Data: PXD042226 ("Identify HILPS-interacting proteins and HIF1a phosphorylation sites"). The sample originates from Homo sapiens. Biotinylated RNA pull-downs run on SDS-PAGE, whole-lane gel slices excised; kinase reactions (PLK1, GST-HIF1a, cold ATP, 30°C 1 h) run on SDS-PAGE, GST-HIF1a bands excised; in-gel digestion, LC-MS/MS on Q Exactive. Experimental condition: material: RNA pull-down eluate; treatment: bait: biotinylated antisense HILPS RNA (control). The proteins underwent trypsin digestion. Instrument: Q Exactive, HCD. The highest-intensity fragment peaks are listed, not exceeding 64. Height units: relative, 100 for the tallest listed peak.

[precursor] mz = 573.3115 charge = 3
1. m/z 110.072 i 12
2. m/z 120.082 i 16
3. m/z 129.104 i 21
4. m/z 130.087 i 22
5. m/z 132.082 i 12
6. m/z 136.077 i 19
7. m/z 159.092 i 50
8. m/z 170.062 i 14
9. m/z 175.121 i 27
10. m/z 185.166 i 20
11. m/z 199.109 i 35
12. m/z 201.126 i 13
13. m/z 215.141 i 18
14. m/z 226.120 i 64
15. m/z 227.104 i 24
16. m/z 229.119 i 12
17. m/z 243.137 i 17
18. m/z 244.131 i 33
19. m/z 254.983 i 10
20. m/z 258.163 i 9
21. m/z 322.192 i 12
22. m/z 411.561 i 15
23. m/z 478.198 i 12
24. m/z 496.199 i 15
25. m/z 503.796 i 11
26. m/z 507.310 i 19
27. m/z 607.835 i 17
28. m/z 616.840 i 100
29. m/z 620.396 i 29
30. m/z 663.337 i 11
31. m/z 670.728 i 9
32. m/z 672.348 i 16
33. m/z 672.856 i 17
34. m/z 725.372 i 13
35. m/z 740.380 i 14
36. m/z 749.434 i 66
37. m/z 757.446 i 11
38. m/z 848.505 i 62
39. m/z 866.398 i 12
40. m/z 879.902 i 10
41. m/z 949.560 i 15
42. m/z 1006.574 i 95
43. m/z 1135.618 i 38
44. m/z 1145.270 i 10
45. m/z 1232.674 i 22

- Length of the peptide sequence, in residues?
  15 residues long.

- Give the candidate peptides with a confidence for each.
  1) GSVLEPEGTVEIK(cam)FR (90%)

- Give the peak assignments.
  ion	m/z
y(1)	175.121
y(2)	322.192
y(3)	507.310
y(4)	620.396
y(5)	749.434
y(6)	848.505
y(7)	949.560
y(8)	1006.574
y(8)++	503.796
y(9)	1135.618
y(10)	1232.674
y(10)++	616.840
b(3)	244.131
y(10)-H2O++	607.835
y(11)-H2O++	672.348
y(11)-NH3++	672.856
b(3)-H2O	226.120
int. EP-CO	199.109
int. TV	201.126
int. LE-CO	215.141
int. EP	227.104
int. VE	229.119
int. LE	243.137
F immonium	120.082